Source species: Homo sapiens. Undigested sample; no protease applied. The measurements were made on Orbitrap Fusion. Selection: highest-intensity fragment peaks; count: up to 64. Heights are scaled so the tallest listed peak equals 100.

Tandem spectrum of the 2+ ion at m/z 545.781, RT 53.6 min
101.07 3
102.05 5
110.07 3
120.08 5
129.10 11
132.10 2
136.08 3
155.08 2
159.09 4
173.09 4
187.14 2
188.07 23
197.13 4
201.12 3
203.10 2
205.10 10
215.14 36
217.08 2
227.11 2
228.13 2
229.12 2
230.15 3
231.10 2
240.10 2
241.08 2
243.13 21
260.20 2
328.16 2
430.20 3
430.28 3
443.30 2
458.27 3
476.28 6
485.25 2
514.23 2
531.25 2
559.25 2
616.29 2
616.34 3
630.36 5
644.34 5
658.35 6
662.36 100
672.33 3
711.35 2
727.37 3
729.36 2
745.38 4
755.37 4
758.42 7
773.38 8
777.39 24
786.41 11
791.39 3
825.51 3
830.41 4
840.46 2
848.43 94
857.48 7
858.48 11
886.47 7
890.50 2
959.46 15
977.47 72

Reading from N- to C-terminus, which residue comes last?
Tryptophan, i.e. W.

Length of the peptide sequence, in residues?
Peptide length = 9 residues.

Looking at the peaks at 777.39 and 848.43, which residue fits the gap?
Gap of 71.04 observed, consistent with residue mass 71.04 for alanine (A).

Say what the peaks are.
205.10 -> y(1) +W; 662.36 -> y(5); 777.39 -> y(6) +D; 848.43 -> y(7) +A; 977.47 -> y(8) +E; 243.13 -> b(2) +IE; 672.33 -> b(6); 773.38 -> b(7) +T; 830.41 -> y(7)-H2O; 959.46 -> y(8)-H2O; 755.37 -> b(7)-H2O; 215.14 -> a(2); 644.34 -> a(6); 430.20 -> internal ADSR; 458.27 -> internal SRTL; 102.05 -> Imm-E; 159.09 -> Imm-W

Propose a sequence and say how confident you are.
IEADSRTLW (99%)

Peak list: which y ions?
y1, y5, y6, y7 and y8.

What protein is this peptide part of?
Golgi-specific brefeldin A-resistance guanine nucleotide exchange factor 1 (GBF1, Q92538), residues 1531 to 1539.

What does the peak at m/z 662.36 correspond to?
It is y(5) at m/z 662.36: the last 5 residues (SRTLW), charge 1+.